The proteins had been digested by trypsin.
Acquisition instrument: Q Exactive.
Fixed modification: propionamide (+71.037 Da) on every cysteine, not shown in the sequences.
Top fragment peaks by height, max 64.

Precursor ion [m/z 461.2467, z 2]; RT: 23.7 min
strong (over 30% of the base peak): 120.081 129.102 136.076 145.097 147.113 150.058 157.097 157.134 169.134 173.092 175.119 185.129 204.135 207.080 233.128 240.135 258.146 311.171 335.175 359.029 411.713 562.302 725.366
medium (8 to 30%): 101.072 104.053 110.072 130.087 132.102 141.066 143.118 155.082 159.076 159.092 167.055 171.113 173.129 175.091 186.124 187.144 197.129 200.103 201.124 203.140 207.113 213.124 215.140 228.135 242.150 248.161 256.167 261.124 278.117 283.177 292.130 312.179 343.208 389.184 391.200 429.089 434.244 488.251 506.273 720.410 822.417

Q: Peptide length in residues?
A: 9 residues long.

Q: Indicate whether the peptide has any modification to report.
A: No, nothing to report.

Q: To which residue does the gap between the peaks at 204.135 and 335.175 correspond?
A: A gap of 131.040 fits methionine (M), residue mass 131.040.

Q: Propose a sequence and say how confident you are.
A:
- VPYGAVMGK: near certain

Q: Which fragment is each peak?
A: 147.113 is y1+; 204.135 is y2+; 335.175 is y3+; 434.244 is y4+; 562.302 is y6+; 725.366 is y7+; 822.417 is y8+; 411.713 is y8++; 197.129 is b2+; 488.251 is b5+; 129.102 is y1-H2O+; 130.087 is y1-NH3+; 186.124 is y2-H2O+; 169.134 is a2+; 228.135 is internal GAV; 292.130 is internal YGA; 389.184 is internal PYGA; 391.200 is internal YGAV; 104.053 is imm M; 136.076 is imm Y

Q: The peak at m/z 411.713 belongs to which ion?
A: m/z 411.713 is y8++: the last 8 residues (PYGAVMGK), charge 2+.

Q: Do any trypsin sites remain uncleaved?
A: No, none.